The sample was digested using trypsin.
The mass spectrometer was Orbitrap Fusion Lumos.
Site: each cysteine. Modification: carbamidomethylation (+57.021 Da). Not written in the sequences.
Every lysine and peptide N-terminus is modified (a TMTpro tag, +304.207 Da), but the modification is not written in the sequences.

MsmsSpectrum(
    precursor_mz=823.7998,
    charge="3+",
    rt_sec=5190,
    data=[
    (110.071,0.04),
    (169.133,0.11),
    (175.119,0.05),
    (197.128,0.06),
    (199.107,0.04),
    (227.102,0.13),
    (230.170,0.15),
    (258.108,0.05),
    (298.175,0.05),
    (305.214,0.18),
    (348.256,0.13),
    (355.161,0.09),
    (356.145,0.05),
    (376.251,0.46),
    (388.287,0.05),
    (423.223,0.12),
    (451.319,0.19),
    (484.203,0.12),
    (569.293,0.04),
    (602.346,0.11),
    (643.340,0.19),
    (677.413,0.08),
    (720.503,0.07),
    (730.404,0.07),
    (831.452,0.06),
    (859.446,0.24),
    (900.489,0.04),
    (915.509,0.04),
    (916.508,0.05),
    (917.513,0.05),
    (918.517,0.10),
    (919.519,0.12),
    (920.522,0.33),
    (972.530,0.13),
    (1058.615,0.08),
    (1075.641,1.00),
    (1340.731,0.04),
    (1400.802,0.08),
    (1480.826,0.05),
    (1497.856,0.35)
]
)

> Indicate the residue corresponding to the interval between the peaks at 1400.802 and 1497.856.
A residue mass of 97.053, that of proline (P), matches the observed gap of 97.054.

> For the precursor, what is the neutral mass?
With 1.00728 as the proton mass, (m/z − 1.00728) × 3 = 2468.378 Da.

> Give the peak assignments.
y1 451.319, y3 720.503, y6 1075.641, y9 1400.802, y10 1497.856, b1 376.251, b3 602.346, b4 730.404, b5 859.446, b6 972.530, y6-17 1058.615, y10-17 1480.826, a1 348.256, a5 831.452, PE-28 internal 199.107, PE internal 227.102, EQ internal 258.108, PEQ internal 355.161, PEE internal 356.145, PPLD internal 423.223, PEQE internal 484.203, whole tag 305.214

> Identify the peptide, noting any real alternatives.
{"APEQELPPLDPEEIRK": "99%"}

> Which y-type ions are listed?
y1, y3, y6, y9 and y10.

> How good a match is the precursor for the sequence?
Since the calculated m/z is 823.7997, the error works out to +0.2 ppm.

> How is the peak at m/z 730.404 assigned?
Assignment for m/z 730.404: b4, i.e. the first 4 residues (APEQ), charge 1+.

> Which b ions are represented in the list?
b1, b3, b4, b5 and b6.